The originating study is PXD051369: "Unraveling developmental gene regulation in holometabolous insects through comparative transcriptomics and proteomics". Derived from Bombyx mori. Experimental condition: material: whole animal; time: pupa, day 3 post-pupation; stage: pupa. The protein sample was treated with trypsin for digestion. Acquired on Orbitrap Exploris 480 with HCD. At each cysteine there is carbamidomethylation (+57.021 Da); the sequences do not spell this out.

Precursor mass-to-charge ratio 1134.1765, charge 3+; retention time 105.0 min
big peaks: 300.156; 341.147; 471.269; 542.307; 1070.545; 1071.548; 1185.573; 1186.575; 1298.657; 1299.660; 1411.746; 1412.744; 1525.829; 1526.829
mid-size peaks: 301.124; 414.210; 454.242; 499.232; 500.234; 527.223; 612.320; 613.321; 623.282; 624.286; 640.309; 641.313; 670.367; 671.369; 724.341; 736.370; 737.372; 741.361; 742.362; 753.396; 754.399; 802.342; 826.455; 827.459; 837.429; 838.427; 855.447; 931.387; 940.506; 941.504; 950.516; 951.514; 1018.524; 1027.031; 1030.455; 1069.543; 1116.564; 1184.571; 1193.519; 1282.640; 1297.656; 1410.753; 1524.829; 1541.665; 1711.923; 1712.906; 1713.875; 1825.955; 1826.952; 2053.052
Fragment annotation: 300.156 = b3; 802.342 = y7; 931.387 = y8; 1030.455 = y9; 1193.519 = y10; 1541.665 = y13
Candidate sequences:
#1 VEAIDAPYDTHCGVFAIGYQYVESTGSCYK, probability 0.60
Likely also present: LTPENWLILDENGVQAPAQR, charge 2, m/z 1132.59; its peaks: 471.269 = y4; 542.307 = y5; 670.367 = y6; 741.361 = b6; 826.455 = y8; 940.506 = y9; 1069.543 = y10; 1184.571 = y11; 1297.656 = y12